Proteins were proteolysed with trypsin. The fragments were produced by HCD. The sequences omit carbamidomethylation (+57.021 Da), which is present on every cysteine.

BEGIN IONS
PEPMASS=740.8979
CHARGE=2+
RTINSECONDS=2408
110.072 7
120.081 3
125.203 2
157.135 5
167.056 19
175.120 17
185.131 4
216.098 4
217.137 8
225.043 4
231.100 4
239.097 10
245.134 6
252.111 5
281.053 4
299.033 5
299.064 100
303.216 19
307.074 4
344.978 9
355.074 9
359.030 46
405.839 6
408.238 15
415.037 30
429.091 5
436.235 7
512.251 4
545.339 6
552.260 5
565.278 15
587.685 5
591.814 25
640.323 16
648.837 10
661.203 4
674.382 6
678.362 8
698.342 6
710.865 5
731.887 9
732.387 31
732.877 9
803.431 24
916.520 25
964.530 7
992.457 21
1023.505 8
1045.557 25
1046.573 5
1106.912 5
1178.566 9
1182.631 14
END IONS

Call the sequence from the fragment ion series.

Precursor at m/z 740.8979 and 2+, hence neutral mass 1479.781 Da.

y series, reading in from the C-terminus, initial value water plus a proton (19.018):
y1 175.120: +156.102 = R
y2 303.216: +128.096 = K
y4 545.339: +242.123 = a gap that fits E + L/I, or K + N (order open)
y5 674.382: +129.043 = E
y6 803.431: +129.049 = E
y7 916.520: +113.089 = L/I
y8 1045.557: +129.037 = E
y9 1182.631: +137.074 = H
How far from the last y ion to MH+? 298.16 = unidentified residues

b series, read from the N-terminus, beginning at a proton (1.007):
b2 185.131: +184.124 = a gap that fits A + L/I (order open)
b4 436.235: +251.104 = a gap that fits H + N (order open)
b5 565.278: +129.043 = E
b6 678.362: +113.084 = L/I
b ion 1178.566: +500.204 = unidentified residues
From the last b ion up to MH+ less water: 284.21 = a gap that fits K + R (order open)

Joining the ladders at b 185.131 and y 1182.631: 114.03 = N

That gives [gap 184.124]NHELEE[gap 242.123]KR; these steps do not settle the rest. Leu and Ile weigh the same, so both are written L.

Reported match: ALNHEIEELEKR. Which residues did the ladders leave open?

The gap of 184.124 is AL, calculated 184.121.
The gap of 242.123 is LE, calculated 242.127.
The whole peptide comes to 1479.768 Da, against 1479.781 measured.

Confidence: 0.99
Assigned peaks: 110.072 -> imm. H, 157.135 -> a2, 175.120 -> y1, 185.131 -> b2, 252.111 -> internal-NH, 303.216 -> y2, 408.238 -> a4, 436.235 -> b4, 545.339 -> y4, 565.278 -> b5, 591.814 -> y9^2, 640.323 -> y10-17^2, 648.837 -> y10^2, 674.382 -> y5, 678.362 -> b6, 731.887 -> p-18^2, 732.387 -> p-17^2, 803.431 -> y6, 916.520 -> y7, 1045.557 -> y8, 1178.566 -> b10, 1182.631 -> y9